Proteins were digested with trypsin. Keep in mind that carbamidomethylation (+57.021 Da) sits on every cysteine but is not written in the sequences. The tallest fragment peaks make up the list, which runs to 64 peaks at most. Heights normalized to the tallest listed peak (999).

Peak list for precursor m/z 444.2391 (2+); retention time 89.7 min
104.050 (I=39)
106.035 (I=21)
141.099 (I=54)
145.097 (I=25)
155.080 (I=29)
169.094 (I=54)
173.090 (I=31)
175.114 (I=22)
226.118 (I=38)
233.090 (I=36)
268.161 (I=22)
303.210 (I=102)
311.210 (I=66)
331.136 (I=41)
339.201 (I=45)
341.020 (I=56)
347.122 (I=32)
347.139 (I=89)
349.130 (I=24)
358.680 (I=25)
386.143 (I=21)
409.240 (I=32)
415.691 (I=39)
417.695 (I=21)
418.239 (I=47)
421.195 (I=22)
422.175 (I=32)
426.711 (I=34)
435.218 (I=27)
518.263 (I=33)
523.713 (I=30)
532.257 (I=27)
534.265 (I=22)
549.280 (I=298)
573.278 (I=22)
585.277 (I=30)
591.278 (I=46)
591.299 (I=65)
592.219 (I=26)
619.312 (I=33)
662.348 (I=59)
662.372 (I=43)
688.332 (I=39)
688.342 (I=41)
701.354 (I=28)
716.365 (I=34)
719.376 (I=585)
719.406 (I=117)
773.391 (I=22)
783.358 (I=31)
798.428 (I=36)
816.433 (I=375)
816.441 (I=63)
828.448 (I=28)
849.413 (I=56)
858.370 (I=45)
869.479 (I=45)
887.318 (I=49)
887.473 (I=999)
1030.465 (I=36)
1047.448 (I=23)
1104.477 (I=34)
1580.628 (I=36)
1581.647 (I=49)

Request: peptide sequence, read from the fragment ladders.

With m/z 444.2391 and charge 2+, the precursor has a neutral mass of 886.464 Da.

Take water plus a proton (19.018) as the start and read the y series from the C-terminus:
y2 303.210: +284.192 = a gap, perhaps K + R
y3 418.239: +115.029 = D
y4 549.280: +131.041 = M
y5 662.372: +113.092 = L/I
y6 719.376: +57.004 = G
y7 816.441: +97.065 = P
Gap between the last y ion and the whole peptide (MH+): 71.03 = A

b series (read from the N-terminus; start 1.007, a proton):
b2 169.094: +168.087 = a gap, perhaps A + P
b3 226.118: +57.024 = G
b4 339.201: +113.083 = L/I
b6 585.277: +246.076 = a gap, perhaps D + M
Difference between MH+ less water and the last b ion: 284.18 = a gap, perhaps K + R

Together the steps give APGLMD[gap 284.192], with each open stretch written as its mass. Each L may be isoleucine.

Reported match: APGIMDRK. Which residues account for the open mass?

- RK: calculated 284.196, observed 284.192
Total: 886.469 Da calculated, 886.464 Da from the precursor.

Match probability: 99%
Fragment matches:
  303.210 y2
  418.239 y3
  549.280 y4
  662.372 y5
  719.376 y6
  816.441 y7
  169.094 b2
  226.118 b3
  339.201 b4
  585.277 b6
  532.257 y4-17
  798.428 y7-18
  887.473 precursor
  104.050 imm M